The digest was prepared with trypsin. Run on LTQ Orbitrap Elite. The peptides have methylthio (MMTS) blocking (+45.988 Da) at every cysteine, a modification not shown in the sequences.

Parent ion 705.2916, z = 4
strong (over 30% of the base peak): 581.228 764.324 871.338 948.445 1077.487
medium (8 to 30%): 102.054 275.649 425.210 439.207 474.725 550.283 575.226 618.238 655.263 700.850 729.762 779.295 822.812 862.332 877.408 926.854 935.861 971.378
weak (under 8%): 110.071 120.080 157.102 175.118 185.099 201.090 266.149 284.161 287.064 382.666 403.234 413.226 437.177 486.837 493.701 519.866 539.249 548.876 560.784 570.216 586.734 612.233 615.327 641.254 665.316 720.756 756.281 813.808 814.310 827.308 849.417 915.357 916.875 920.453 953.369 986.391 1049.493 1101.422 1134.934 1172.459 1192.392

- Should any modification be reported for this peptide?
  Modifications to report: none.

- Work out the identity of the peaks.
  y1 = 175.118; y3 = 413.226; y4 = 550.283; y4^2+ = 275.649; y5 = 665.316; y6 = 814.310; y7 = 915.357; y8 = 986.391; y8^2+ = 493.701; y9 = 1101.422; y10 = 1172.459; y10^2+ = 586.734; y11^2+ = 655.263; y11^3+ = 437.177; y12^2+ = 729.762; y13^2+ = 779.295; y13^3+ = 519.866; y14^2+ = 822.812; y14^3+ = 548.876; y15^2+ = 871.338; y15^3+ = 581.228; y16^2+ = 935.861; y17^2+ = 971.378; b5 = 615.327; b6 = 764.324; b6^2+ = 382.666; b7 = 877.408; b7^2+ = 439.207; b8 = 948.445; b8^2+ = 474.725; b9 = 1077.487; b9^2+ = 539.249; b20^2+ = 1134.934; y12-18^2+ = 720.756; y14-18^2+ = 813.808; y15-18^2+ = 862.332; y16-18^2+ = 926.854; a7 = 849.417; a8 = 920.453; a9 = 1049.493; int. AE = 201.090; int. PSV-18 = 266.149; int. PSV = 284.161; int. CH = 287.064; int. PSVCH = 570.216; int. PSVCHA = 641.254; imm. E = 102.054; imm. H = 110.071; imm. F = 120.080

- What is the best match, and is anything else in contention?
  FVRPDCIAEPSVCHADATCDHHTR [0.99]